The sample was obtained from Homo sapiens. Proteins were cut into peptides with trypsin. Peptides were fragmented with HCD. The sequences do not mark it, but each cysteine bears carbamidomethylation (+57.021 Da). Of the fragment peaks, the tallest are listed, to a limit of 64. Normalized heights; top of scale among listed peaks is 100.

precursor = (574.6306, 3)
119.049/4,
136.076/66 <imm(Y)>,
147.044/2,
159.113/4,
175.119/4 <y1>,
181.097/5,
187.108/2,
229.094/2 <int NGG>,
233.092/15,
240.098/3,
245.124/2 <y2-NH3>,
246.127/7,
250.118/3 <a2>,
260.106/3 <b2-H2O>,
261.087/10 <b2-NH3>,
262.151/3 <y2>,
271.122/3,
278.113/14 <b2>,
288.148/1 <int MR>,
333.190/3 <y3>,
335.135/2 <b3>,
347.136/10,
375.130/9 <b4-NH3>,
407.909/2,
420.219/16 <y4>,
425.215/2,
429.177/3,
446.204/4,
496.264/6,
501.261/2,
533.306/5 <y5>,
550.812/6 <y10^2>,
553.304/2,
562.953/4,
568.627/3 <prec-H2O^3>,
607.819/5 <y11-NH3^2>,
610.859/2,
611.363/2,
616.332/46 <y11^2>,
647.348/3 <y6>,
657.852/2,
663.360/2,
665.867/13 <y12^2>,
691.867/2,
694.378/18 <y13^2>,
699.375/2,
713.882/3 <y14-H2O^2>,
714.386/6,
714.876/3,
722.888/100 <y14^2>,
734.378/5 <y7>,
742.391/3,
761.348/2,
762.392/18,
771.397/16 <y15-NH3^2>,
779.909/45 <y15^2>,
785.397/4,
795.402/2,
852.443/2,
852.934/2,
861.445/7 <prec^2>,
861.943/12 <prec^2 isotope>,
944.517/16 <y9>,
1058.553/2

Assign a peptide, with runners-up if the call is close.
YNGGVMRPLSNLSASR, very strong

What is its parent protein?
Small conductance calcium-activated potassium channel protein 2 (KCNN2, Q9H2S1), residues 6 to 21.

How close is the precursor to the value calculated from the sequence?
The calculated value is m/z 574.6299, and the resulting error is +1.2 ppm.

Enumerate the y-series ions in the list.
y1, y2, y3, y4, y5, y6, y7, y9, y10, y11, y12, y13, y14 and y15.

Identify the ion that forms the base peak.
The ion observed at m/z 722.888 is y14^2. It represents the last 14 residues (GGVMRPLSNLSASR), charge 2+.